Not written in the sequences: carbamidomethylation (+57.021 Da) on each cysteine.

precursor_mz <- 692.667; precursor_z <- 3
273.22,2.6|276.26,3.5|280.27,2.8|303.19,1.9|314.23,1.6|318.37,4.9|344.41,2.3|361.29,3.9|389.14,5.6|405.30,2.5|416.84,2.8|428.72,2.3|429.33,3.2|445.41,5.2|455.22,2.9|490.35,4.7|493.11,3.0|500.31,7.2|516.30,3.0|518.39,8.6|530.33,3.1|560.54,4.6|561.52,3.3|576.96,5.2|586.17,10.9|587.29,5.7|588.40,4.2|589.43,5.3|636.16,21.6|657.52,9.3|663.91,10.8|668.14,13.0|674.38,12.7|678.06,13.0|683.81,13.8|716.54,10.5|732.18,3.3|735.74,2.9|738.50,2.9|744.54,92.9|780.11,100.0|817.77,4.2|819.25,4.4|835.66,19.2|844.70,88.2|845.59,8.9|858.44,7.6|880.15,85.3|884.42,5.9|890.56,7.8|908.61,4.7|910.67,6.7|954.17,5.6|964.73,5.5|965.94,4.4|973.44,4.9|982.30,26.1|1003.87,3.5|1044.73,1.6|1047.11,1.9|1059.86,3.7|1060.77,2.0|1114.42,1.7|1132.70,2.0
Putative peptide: LGFAEADPTDDVEGVDAARK, probability 99%
Modifications: none; Elemental formula: C88H138N24O34; Bonds covered: 11 of 19; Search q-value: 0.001; Source protein: Homoserine dehydrogenase (metL, A0A0H3K8E1); Position in protein: 186-205; Observed mass: 2074.979 Da
Fragment annotation:
273.22,2.6 [?]|276.26,3.5 [?]|280.27,2.8 [?]|303.19,1.9 [?]|314.23,1.6 [?]|318.37,4.9 [b(3)]|344.41,2.3 [?]|361.29,3.9 [?]|389.14,5.6 [?]|405.30,2.5 [?]|416.84,2.8 [?]|428.72,2.3 [?]|429.33,3.2 [?]|445.41,5.2 [y(4)]|455.22,2.9 [?]|490.35,4.7 [?]|493.11,3.0 [?]|500.31,7.2 [?]|516.30,3.0 [?]|518.39,8.6 [b(5)]|530.33,3.1 [y(10)++]|560.54,4.6 [y(5)]|561.52,3.3 [?]|576.96,5.2 [?]|586.17,10.9 [?]|587.29,5.7 [?]|588.40,4.2 [?]|589.43,5.3 [b(6)]|636.16,21.6 [y(18)+++]|657.52,9.3 [?]|663.91,10.8 [?]|668.14,13.0 [?]|674.38,12.7 [?]|678.06,13.0 [y(13)-H2O++]|683.81,13.8 [?]|716.54,10.5 [y(7)]|732.18,3.3 [?]|735.74,2.9 [?]|738.50,2.9 [?]|744.54,92.9 [y(14)++]|780.11,100.0 [y(15)++]|817.77,4.2 [?]|819.25,4.4 [?]|835.66,19.2 [y(16)-H2O++]|844.70,88.2 [y(16)++]|845.59,8.9 [?]|858.44,7.6 [?]|880.15,85.3 [y(17)++]|884.42,5.9 [?]|890.56,7.8 [?]|908.61,4.7 [?]|910.67,6.7 [?]|954.17,5.6 [?]|964.73,5.5 [?]|965.94,4.4 [?]|973.44,4.9 [?]|982.30,26.1 [y(19)++]|1003.87,3.5 [?]|1044.73,1.6 [?]|1047.11,1.9 [?]|1059.86,3.7 [?]|1060.77,2.0 [?]|1114.42,1.7 [?]|1132.70,2.0 [b(11)]

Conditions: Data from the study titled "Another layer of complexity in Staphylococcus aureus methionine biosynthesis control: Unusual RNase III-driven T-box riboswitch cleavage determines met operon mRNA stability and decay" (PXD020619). The specimen is from Staphylococcus aureus subsp. aureus str. Newman. Recorded for this sample: strain: Newman; material: cells; medium: chemically defined medium without methionine; treatment: methionine addition after methionine deprivation; dose: 10 mM methionine. Proteolysis was carried out with trypsin. Low-resolution MS/MS; allow 0.5 m/z on fragment masses.